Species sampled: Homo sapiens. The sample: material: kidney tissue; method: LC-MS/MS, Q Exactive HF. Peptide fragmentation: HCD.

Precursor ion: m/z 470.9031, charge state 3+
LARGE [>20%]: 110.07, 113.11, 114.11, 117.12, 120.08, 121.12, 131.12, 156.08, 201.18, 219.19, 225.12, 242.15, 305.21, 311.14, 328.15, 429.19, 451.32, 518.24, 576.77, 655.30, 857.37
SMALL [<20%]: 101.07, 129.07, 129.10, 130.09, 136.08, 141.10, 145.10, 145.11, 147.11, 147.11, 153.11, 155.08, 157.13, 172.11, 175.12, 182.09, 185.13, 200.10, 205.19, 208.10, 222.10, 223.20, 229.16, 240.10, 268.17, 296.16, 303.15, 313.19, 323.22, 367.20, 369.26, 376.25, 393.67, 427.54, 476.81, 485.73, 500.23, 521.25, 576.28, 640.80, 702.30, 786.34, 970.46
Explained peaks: 156.08 is y1 | 303.15 is y2 | 518.24 is y4 | 655.30 is y5 | 328.15 is y5(2+) | 786.34 is y6 | 393.67 is y6(2+) | 857.37 is y7 | 429.19 is y7(2+) | 970.46 is y8 | 485.73 is y8(2+) | 521.25 is y9(2+) | 242.15 is b2 | 500.23 is y4-H2O | 576.28 is y10-H2O(2+) | 576.77 is y10-NH3(2+) | 640.80 is y11-NH3(2+) | 225.12 is b2-NH3 | 313.19 is internal QAI | 101.07 is immonium Q | 110.07 is immonium H | 120.08 is immonium F
First choice: LQQAIAMHSQFH
Confidence: 0.99
Mass error: +0.0 ppm; Protein: Vacuolar protein sorting-associated protein 37A (VPS37A, Q8NEZ2); Position in protein: 383-394; Species: Homo sapiens